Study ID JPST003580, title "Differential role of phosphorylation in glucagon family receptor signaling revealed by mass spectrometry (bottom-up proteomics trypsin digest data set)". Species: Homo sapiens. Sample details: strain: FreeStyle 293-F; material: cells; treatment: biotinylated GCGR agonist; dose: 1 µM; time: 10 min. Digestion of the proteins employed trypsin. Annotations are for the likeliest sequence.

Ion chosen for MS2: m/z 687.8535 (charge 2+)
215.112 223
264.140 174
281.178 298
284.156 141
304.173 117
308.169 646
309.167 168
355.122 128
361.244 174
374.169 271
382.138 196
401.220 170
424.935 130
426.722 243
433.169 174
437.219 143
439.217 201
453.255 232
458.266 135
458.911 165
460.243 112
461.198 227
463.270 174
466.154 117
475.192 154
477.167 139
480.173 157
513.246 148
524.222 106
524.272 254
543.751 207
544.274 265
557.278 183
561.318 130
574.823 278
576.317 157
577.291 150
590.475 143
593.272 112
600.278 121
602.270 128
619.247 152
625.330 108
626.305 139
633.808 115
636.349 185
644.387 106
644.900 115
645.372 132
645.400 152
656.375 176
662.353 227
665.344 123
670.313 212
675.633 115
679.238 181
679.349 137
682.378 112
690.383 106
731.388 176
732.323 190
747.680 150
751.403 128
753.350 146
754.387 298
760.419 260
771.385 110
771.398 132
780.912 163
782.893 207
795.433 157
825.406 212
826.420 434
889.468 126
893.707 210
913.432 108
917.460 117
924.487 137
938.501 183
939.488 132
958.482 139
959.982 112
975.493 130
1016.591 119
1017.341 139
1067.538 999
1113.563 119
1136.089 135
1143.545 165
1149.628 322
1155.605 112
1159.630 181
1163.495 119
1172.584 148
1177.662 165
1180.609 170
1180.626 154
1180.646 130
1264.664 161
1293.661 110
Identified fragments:
y5	577.29
y7 +FT	825.41
y8 +I	938.50
y9 +E	1067.54
y10 +I	1180.63
b2 +(cam)-HI	308.17
b3 +E	437.22
b7	913.43
b9 +LS	1113.56
b9++	557.28
parent-NH3++	679.35
Top hit: (cam)-HIEIFTDLSSR
Estimated confidence: 0.55
Close rivals: H(cam)IEIFTDLSSR 0.35
The doubt is over which residue is modified.
From protein: X-ray repair cross-complementing protein 5 (XRCC5, P13010); Position in protein: 131-141; Organism: Homo sapiens; Neutral mass: 1373.692 Da